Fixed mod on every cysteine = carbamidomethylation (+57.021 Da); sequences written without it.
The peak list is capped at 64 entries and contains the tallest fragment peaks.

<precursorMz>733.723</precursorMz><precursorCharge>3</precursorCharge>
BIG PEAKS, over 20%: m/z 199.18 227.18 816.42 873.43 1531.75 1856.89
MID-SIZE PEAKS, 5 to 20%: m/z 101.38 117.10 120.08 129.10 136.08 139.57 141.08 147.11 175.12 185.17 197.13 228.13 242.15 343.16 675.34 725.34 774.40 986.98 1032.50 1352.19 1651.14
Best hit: LLVQDVLTDAVEEVEQRDK
Confidence in the match: 0.90
Modifications: none; Molecular formula: C94H159N25O35; Backbone bonds with an ion: 7 of 18; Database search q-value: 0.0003; Protein: Intraflagellar transport protein 80 (Tb10.61.1560, Q388A9)
Assigned peaks:
y1 +K	147.11
y5	675.34
y6 +V	774.40
y8 +EE	1032.50
y13	1531.75
y15++ +DV	873.43
b2 +LL	227.18
y1-H2O	129.10
y16-NH3	1856.89
a2	199.18
internal VQ	228.13
internal VQD	343.16

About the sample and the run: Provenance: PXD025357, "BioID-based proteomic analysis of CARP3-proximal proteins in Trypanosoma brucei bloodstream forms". The analysed material came from Trypanosoma brucei. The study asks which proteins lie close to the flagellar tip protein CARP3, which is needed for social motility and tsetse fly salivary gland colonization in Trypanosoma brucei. Cleaved with trypsin. The peptides were measured on Q Exactive. Peaks come from MaxQuant's processed lists, in which most multiply charged fragments are given as 1+.